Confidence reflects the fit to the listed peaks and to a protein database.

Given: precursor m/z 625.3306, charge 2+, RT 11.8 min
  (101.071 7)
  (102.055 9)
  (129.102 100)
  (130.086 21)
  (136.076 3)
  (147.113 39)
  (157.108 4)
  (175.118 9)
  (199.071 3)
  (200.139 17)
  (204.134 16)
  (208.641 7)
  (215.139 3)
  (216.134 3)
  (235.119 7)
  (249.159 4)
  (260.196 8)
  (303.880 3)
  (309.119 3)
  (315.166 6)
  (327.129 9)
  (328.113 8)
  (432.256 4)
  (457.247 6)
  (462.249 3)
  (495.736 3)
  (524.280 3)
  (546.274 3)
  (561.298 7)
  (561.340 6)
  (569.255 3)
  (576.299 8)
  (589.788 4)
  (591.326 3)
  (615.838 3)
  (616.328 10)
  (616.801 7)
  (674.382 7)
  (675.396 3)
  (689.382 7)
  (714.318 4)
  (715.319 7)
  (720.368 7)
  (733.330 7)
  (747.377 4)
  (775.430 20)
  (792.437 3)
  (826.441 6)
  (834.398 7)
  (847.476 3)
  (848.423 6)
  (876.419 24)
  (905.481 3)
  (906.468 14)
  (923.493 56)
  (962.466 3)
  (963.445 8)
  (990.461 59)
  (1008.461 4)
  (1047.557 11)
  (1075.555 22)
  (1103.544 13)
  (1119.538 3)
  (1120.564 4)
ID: LYREQGENIK
Match probability: 90%
Next best: none
Modified residues: none; Formula: C54H88N16O18; Calculated mass: 1248.6463 Da; Precursor error: +0.3 ppm; Matched intensity: 50%; Bonds covered: 4 of 9; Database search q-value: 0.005; Observed mass: 1248.647 Da; Residues whose order the peaks leave open: L1-G6
Fragment annotation: 101.071 (imm. Q); 102.055 (imm. E); 129.102 (y(1)-H2O); 130.086 (y(1)-NH3); 136.076 (imm. Y); 147.113 (y(1)); 249.159 (a(2)); 260.196 (y(2)); 495.736 (b(8)²⁺); 616.328 (prec-H2O²⁺); 747.377 (b(6)); 848.423 (a(7)); 876.419 (b(7)); 962.466 (a(8)); 990.461 (b(8)); 1075.555 (a(9)); 1103.544 (b(9)); 1119.538 (y(9)-NH3)

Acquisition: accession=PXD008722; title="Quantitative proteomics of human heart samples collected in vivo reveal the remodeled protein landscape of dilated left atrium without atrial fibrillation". Source species: Homo sapiens. Protease used: trypsin. Acquired on Q Exactive with HCD.